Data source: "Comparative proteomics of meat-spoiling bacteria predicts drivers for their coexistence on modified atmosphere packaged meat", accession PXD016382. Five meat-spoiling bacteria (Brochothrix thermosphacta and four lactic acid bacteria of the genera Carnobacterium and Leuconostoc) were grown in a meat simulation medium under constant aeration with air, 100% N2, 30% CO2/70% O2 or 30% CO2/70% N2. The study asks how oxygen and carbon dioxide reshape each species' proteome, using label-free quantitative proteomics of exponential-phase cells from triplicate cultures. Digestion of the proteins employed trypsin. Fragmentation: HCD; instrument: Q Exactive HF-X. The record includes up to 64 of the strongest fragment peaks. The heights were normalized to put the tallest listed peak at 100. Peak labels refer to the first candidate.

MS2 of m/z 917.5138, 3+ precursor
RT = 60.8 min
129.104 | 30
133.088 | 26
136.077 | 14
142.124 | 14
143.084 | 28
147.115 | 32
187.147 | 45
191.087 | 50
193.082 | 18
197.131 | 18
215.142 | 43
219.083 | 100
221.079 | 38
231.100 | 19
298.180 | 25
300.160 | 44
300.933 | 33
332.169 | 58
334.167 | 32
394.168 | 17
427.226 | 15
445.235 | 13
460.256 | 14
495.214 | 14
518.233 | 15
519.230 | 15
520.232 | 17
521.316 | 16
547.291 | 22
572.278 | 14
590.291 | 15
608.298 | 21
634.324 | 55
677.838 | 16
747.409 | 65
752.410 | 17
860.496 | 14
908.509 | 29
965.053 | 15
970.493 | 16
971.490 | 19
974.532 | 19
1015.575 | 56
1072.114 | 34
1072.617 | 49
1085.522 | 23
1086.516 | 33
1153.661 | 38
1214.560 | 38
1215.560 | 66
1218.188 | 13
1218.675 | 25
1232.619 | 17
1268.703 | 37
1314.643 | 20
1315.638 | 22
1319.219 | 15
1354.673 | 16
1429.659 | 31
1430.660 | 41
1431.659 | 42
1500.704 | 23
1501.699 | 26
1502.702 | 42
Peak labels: {"y1-H2O+": 129.104, "immonium Y": 136.077, "y1+": 147.115, "a2+": 187.147, "b2-H2O+": 197.131, "b2+": 215.142, "b3-H2O+": 298.180, "int(TEY)": 394.168, "b4-H2O+": 427.226, "b4+": 445.235, "y5+": 460.256, "int(TTEY)": 495.214, "y6+": 547.291, "b5-H2O+": 590.291, "b5+": 608.298, "y7+": 634.324, "y8+": 747.409, "y9+": 860.496, "y17++": 908.509, "y18++": 965.053, "y10+": 974.532, "y19++": 1015.575, "y20++": 1072.114, "y20++ isotope": 1072.617, "y21++": 1153.661, "y12+": 1232.619, "y23++": 1268.703, "y24++": 1319.219}
Suggested sequence: ITTEYITLTQLLKEENIISSGGQAK
Assignment confidence: confident, 99%
PTMs: none; Calculated monoisotopic mass: 2749.4749 Da; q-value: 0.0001; Measured neutral mass: 2749.520 Da; Stretches of unproven order: T3-E4, T9-K13, G21-A24